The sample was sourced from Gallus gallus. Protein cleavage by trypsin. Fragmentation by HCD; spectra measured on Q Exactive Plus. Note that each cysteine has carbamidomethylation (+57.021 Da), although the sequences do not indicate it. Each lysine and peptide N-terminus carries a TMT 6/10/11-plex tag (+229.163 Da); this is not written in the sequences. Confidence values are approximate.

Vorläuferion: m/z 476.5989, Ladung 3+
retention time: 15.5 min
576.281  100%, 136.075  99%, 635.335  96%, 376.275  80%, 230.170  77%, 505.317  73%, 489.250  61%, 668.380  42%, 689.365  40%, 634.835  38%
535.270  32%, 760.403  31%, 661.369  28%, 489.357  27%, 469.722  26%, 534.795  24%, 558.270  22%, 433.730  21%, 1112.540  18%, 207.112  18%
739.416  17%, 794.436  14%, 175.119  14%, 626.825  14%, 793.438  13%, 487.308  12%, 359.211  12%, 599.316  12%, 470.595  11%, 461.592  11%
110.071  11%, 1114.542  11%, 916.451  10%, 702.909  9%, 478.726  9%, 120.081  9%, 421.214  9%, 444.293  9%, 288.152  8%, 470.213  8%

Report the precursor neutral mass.
With 1.00728 as the proton mass, (m/z − 1.00728) × 3 = 1426.775 Da.

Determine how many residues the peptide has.
Its length is 9 residues.

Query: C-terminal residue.
Lysine (K)

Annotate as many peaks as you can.
imm Y = 136.08 | tag ion = 230.17 | y1 = 376.28 | prec-H2O+++ = 470.60 | y2-H2O = 487.31 | b3 = 489.25 | y2 = 505.32 | b4-H2O = 558.27 | b4 = 576.28 | a5 = 661.37 | y3 = 668.38 | b5 = 689.37 | y4 = 739.42 | b6 = 760.40

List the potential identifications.
#1 GSDSIAYEK 0.99

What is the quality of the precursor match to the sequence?
Error in ppm: +2.7 (calculated m/z 476.5976).

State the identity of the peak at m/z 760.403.
For m/z 760.403, the assignment is b6: the first 6 residues (GSDSIA), charge 1+.

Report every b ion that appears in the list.
b3, b4, b5 and b6.